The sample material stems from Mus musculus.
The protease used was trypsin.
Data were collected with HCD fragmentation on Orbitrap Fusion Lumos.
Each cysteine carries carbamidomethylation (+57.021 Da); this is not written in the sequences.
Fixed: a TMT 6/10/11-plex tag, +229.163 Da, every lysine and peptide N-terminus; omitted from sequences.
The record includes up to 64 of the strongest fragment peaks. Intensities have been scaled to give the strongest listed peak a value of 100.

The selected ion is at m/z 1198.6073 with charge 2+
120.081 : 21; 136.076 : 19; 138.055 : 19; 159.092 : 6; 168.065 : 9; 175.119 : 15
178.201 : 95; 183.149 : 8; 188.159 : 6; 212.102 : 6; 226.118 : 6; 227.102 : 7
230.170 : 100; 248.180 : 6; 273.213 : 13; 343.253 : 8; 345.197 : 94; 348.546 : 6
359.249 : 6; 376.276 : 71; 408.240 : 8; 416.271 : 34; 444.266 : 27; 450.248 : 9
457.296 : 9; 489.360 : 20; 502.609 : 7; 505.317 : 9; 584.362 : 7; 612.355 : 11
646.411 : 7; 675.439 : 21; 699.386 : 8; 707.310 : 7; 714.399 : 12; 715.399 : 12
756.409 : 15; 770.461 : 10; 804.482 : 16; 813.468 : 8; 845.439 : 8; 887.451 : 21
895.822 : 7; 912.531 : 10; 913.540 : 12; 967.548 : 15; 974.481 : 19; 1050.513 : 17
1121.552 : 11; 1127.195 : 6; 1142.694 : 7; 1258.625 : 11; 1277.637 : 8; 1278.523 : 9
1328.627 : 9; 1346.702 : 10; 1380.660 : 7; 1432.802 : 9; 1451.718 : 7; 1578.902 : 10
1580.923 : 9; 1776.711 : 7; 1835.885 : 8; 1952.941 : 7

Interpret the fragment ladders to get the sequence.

Charge 2+ and m/z 1198.6073 put the neutral mass of the precursor at 2395.200 Da.

y series (read from the C-terminus; start 19.018, water plus a proton):
y1 376.276: +357.258 = K(+229.16)
y2 489.360: +113.084 = L/I
y3 675.439: +186.079 = W
y4 804.482: +129.043 = E
y5 967.548: +163.066 = Y
y? 1346.702: +379.154 = a gap of unknown composition
y? 1952.941: +606.239 = a gap of unknown composition
Remaining mass between the last y ion and MH+: 443.27 = a mass that would fit D + V, after taking off the terminal +229.16

b ladder as read from the N-terminus, with a proton (1.007) as the base:
b1 345.197: +344.190 = D with the terminal +229.16
b2 444.266: +99.069 = V
b4 612.355: +168.089 = a mass that would fit A + P
b5 699.386: +87.031 = S
b6 756.409: +57.023 = G
b7 887.451: +131.042 = M
b8 1050.513: +163.062 = Y
b10 1328.627: +278.114 = a mass that would fit F + M

Across the two ladders, b 1328.627 to the complement of y 967.548: 101.04 = T

These singly charged ions give only part of the sequence: DV{168.089}SGMY{278.114}TYEWLK. I and L are not distinguished.

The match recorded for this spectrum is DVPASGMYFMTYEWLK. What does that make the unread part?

The gap of 168.089 is PA, calculated 168.090.
The gap of 278.114 is FM, calculated 278.109.
The whole peptide comes to 2395.200 Da, against 2395.200 measured.

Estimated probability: 99%
Annotated peaks: 120.081 imm. F | 136.076 imm. Y | 159.092 imm. W | 230.170 cleaved tag | 345.197 b1 | 359.249 y1-NH3 | 376.276 y1 | 416.271 a2 | 444.266 b2 | 489.360 y2 | 584.362 a4 | 612.355 b4 | 675.439 y3 | 699.386 b5 | 756.409 b6 | 804.482 y4 | 887.451 b7 | 967.548 y5 | 1050.513 b8 | 1328.627 b10 | 1346.702 y8 | 1952.941 y14
Probably mixed in: ASCPSLEFVGLMTIGSFGHDLSQGPNPDFQR/3 at m/z 1198.58, with 175.119 y1 | 450.248 y3 | 845.439 b6 | 974.481 b7 | 1121.552 b8 | 1258.625 y11 | 1277.637 b10